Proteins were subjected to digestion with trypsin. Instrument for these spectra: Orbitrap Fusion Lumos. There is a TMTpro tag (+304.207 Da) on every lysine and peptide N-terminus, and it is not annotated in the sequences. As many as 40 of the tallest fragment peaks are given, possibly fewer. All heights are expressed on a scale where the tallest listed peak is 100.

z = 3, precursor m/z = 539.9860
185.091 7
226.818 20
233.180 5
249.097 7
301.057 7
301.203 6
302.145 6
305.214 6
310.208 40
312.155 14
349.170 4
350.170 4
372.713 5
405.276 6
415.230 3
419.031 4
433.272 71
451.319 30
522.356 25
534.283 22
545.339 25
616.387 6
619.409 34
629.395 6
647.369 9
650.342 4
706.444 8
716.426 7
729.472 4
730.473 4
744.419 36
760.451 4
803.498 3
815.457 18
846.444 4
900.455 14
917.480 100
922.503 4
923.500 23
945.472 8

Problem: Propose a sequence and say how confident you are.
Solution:
1) QPVDAPSPAK 0.99

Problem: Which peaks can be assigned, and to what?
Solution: PS internal (185.091); whole tag (305.214); y3++ (310.208); PVD internal (312.155); a1+ (405.276); b1+ (433.272); y1+ (451.319); y2+ (522.356); y3+ (619.409); b3+ (629.395); y4+ (706.444); a4+ (716.426); b4+ (744.419); y5+ (803.498); b5+ (815.457)

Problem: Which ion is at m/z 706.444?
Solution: The ion observed at m/z 706.444 is y4+. It represents the last 4 residues (SPAK), charge 1+.

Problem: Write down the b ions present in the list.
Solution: b1, b3, b4 and b5.

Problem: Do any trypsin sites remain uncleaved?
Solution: No.